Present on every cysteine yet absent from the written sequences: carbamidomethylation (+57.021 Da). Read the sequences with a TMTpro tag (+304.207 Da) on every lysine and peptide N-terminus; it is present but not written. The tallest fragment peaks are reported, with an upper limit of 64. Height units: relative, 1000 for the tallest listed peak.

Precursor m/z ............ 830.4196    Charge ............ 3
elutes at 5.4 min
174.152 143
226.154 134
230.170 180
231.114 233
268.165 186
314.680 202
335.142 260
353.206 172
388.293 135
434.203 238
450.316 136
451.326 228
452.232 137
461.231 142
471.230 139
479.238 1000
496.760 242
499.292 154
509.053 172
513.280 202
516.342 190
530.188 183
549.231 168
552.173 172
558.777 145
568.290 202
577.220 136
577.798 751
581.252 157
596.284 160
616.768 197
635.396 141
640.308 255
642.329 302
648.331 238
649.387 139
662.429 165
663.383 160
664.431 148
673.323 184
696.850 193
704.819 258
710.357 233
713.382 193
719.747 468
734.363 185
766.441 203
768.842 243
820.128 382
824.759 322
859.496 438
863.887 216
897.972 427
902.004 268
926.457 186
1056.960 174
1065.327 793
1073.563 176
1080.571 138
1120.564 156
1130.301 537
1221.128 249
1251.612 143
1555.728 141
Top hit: GHGATNDLTFTEEVDM(+15.99)K (fairly confident)
Molecular formula: C94[13C]14H171N23[15N]4O37S; Theoretical neutral mass: 2488.2401 Da; Precursor mass error: -1.3 ppm; Backbone bonds with an ion: 5 of 16; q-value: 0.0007; Protein match: Inter-alpha-trypsin inhibitor heavy chain H3 (ITIH3, Q06033); Protein positions: 521-537; Protein's organism: Homo sapiens; Observed mass: 2488.237 Da; Residues whose order the peaks leave open: G1-H2, G3-D7, L8-T11, E12-V14, D15-M16
Peaks accounted for: 451.326 [y1] | 479.238 [b7^2] | 499.292 [b2] | 577.798 [b9-NH3^2] | 649.387 [y3-CH4SO] | 710.357 [b11^2] | 713.382 [y3] | 824.759 [parent-NH3^3]

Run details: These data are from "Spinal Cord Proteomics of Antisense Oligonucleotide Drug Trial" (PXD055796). Taxonomy: Homo sapiens. Conditions of this sample: run type: fraction series; material: spinal cord tissue; extract: high-pH reversed-phase peptide fraction; fraction: 54. Peptides were produced with trypsin as the protease. The spectra come from Orbitrap Astral, and fragmentation was by HCD.